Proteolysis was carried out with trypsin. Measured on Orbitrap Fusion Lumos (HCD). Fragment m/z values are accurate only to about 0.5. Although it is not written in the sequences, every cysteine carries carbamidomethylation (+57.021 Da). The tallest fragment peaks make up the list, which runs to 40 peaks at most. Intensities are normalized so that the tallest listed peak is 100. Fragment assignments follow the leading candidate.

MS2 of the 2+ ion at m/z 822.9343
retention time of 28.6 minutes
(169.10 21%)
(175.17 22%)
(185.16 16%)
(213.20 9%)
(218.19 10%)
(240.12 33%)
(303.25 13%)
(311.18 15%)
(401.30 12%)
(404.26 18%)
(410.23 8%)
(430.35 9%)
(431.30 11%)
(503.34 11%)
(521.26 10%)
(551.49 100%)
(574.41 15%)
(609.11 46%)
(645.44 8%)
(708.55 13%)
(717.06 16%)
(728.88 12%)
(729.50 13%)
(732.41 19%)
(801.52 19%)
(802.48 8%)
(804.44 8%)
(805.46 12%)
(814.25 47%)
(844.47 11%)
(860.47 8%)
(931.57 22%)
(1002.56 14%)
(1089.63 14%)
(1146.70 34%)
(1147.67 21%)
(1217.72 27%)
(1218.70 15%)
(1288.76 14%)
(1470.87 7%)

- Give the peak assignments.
  y1: 175.17
a2: 185.16
b2: 213.20
a4: 401.30
y3: 430.35
y9(2+): 551.49
y10(2+): 609.11
y12(2+): 717.06
b7: 729.50
y6: 801.52
y6+i: 802.48
prec-H2O(2+): 814.25
b8: 844.47
b13: 1470.87

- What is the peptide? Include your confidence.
  LVTDDGKDIEEVRR
How sure: almost certain

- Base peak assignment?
  The identity of the m/z 551.49 peak is y9(2+): the last 9 residues (GKDIEEVRR), charge 2+.

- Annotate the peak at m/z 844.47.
  The signal at m/z 844.47 is annotated b8: the first 8 residues (LVTDDGKD), charge 1+.